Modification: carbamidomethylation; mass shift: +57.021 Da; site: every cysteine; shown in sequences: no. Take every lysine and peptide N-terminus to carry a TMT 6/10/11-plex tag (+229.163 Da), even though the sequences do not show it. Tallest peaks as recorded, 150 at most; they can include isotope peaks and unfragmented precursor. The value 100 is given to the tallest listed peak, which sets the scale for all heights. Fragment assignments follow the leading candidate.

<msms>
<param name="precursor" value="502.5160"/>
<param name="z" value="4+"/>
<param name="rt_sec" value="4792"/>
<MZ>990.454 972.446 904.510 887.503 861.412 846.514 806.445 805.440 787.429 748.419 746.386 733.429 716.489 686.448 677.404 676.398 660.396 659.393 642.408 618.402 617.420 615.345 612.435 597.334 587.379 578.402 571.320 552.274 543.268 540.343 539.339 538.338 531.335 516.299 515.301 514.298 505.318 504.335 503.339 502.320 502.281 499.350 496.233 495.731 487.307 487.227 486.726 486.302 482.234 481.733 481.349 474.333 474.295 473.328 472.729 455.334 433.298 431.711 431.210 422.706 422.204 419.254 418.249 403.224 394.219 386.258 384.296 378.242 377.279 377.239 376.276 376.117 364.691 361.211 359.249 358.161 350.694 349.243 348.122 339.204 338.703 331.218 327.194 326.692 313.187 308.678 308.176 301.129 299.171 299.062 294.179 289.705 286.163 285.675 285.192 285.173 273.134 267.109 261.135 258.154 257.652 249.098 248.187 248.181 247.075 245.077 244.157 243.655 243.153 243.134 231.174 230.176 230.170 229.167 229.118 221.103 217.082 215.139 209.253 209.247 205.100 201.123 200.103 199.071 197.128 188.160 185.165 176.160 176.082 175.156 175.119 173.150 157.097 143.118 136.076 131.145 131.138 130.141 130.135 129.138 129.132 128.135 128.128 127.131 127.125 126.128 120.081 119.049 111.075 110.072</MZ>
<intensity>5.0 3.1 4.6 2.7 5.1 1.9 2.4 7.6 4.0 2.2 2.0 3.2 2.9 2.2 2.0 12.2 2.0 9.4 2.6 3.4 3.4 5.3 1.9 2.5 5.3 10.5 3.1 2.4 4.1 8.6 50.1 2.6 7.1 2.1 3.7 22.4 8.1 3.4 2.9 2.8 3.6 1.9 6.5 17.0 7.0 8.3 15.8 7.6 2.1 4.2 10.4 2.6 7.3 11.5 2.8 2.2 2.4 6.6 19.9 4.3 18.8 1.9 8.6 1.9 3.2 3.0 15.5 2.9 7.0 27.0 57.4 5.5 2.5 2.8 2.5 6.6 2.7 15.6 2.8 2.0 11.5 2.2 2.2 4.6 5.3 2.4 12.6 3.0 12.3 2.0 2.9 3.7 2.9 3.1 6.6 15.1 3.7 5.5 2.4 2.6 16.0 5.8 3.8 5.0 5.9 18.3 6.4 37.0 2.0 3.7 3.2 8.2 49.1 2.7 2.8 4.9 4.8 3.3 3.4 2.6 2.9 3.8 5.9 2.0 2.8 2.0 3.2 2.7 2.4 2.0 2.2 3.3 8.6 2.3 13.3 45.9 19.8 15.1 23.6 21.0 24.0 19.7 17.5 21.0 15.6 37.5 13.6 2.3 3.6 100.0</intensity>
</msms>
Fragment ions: 376.276 y1 +K, 539.339 y2 +Y, 676.398 y3 +H, 338.703 y3^2, 805.440 y4 +E, 403.224 y4^2, 904.510 y5 +V, 377.239 b1 +F, 514.298 b2 +H, 257.652 b2^2, 615.345 b3 +T, 308.176 b3^2, 746.386 b4 +M, 861.412 b5 +D, 431.210 b5^2, 990.454 b6 +E, 495.731 b6^2, 552.274 b7^2 +L, 359.249 y1-NH3, 787.429 y4-H2O, 394.219 y4-H2O^2, 597.334 b3-H2O, 299.171 b3-H2O^2, 364.691 b4-H2O^2, 422.204 b5-H2O^2, 972.446 b6-H2O, 486.726 b6-H2O^2, 543.268 b7-H2O^2, 349.243 a1, 486.302 a2, 201.123 internal VE-CO, 215.139 internal EL-CO, 217.082 internal DE-CO, 229.118 internal VE, 243.134 internal EL, 245.077 internal DE, 247.075 internal MD, 249.098 internal EH-H2O, 267.109 internal EH, 273.134 internal HY-CO, 301.129 internal HY, 348.122 internal TMD, 358.161 internal DEL, 376.117 internal MDE, 110.072 imm H, 120.081 imm F, 136.076 imm Y, 230.170 tag ion, 126.128 tag reporter, 127.125 tag reporter, 127.131 tag reporter, 128.128 tag reporter, 128.135 tag reporter, 129.132 tag reporter, 129.138 tag reporter, 130.135 tag reporter, 130.141 tag reporter, 131.138 tag reporter, 131.145 tag reporter, 111.075 imm H iso1, 231.174 tag ion iso1, 258.154 b2^2 iso1, 308.678 b3^2 iso1, 339.204 y3^2 iso1, 377.279 y1 iso1, 378.242 b1 iso1, 422.706 b5-H2O^2 iso1, 431.711 b5^2 iso1, 487.227 b6-H2O^2 iso1, 496.233 b6^2 iso1, 515.301 b2 iso1, 540.343 y2 iso1, 677.404 y3 iso1, 806.445 y4 iso1
First choice: FHTMDELVEHYK
Estimated confidence: firm
Calculated monoisotopic mass: 2006.0337 Da
Precursor mass error: +0.6 ppm
Intensity explained: 73%
Bonds covered: 11 of 11
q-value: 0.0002
Protein match: Cytoplasmic protein NCK2 (NCK2, O43639)
Position in protein: 349-360
Organism: Homo sapiens

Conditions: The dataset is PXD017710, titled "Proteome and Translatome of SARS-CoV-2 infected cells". This one is from Homo sapiens. Sample details: run type: fraction series; material: cells; fraction: 5. Protease used: trypsin. Tandem mass spectra were obtained on Q Exactive HF by means of HCD fragmentation.